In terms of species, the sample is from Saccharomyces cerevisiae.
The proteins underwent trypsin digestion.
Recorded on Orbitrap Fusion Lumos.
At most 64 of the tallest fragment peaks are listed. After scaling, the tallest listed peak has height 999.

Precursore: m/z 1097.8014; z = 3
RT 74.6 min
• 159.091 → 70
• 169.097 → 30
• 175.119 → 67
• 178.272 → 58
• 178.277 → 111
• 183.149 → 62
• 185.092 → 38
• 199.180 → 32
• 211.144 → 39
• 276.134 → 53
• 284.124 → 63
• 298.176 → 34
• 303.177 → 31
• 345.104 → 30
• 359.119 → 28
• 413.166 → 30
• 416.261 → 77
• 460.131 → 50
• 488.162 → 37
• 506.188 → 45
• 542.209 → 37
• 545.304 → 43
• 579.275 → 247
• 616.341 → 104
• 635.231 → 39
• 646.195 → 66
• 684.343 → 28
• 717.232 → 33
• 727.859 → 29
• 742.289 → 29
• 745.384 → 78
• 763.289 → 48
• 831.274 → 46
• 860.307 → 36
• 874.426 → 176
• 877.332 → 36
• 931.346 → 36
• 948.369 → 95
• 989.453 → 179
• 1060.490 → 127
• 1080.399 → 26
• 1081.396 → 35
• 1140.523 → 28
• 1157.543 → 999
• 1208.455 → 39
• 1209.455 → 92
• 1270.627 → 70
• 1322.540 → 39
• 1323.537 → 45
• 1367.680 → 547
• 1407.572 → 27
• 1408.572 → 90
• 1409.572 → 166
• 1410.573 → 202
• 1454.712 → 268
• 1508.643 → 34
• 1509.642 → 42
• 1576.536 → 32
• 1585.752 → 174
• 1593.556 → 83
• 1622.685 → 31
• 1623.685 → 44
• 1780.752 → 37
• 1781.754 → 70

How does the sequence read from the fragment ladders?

Converting the precursor at m/z 1097.8014 (3+) to neutral mass gives 3290.382 Da.

y series, read from the C-terminus, starting from water plus a proton (19.018):
y1 175.119: +156.101 = R
y2 303.177: +128.058 = Q
y3 416.261: +113.084 = L/I
y4 545.304: +129.043 = E
y5 616.341: +71.037 = A
y6 745.384: +129.043 = E
y7 874.426: +129.042 = E
y8 989.453: +115.027 = D
y9 1060.490: +71.037 = A
y10 1157.543: +97.053 = P
y11 1270.627: +113.084 = L/I
y12 1367.680: +97.053 = P
y13 1454.712: +87.032 = S
y14 1585.752: +131.040 = M
The whole peptide (MH+) lies 1705.64 above the last y ion, matching a gap of unknown composition

b ladder, starting at 1.007 for a proton, read from the N-terminus:
b2 276.134: +275.127 = maybe F + Q, or K + M(+15.99); order not shown
b4 506.188: +230.054 = tentatively D + D
b5 635.231: +129.043 = E
b6 763.289: +128.058 = Q
b7 877.332: +114.043 = N
b8 948.369: +71.037 = A
b ion 1593.556: +645.187 = a gap of unknown composition

Given the precursor mass, the b ion at 1593.556 and the y ion at 1585.752 break bonds that are 113.09 apart: L/I

Partial sequence: [275.127 Da][230.054 Da]EQNA[645.187 Da]LMSPLPADEEAELQR. Leu and Ile weigh the same, so both are written L.

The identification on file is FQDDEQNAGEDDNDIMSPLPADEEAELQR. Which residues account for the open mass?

275.127 Da is FQ, whose residues add up to 275.127.
230.054 Da is DD, whose residues add up to 230.054.
645.187 Da is GEDDND, whose residues add up to 645.188.
Whole peptide: calculated 3290.379 Da, measured 3290.382.

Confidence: 99%
Annotated peaks: 169.097 -> int. PA, 175.119 -> y1, 183.149 -> int. PL-CO, 185.092 -> int. SP, 211.144 -> int. PL, 276.134 -> b2, 284.124 -> int. PAD, 298.176 -> int. SPL, 303.177 -> y2, 345.104 -> int. DDN, 359.119 -> int. QDD, 413.166 -> int. PADE, 416.261 -> y3, 460.131 -> int. DDND, 488.162 -> int. QDDE, 506.188 -> b4, 542.209 -> int. PADEE, 545.304 -> y4, 579.275 -> y10(2+), 616.341 -> y5, 635.231 -> b5, 684.343 -> y12(2+), 727.859 -> y13(2+), 745.384 -> y6, 763.289 -> b6, 860.307 -> b7-NH3, 874.426 -> y7, 877.332 -> b7, 931.346 -> b8-NH3, 948.369 -> b8, 989.453 -> y8, 1060.490 -> y9, 1140.523 -> y10-NH3, 1157.543 -> y10, 1270.627 -> y11, 1367.680 -> y12, 1454.712 -> y13, 1508.643 -> y27(2+), 1576.536 -> b14-NH3, 1585.752 -> y14, 1593.556 -> b14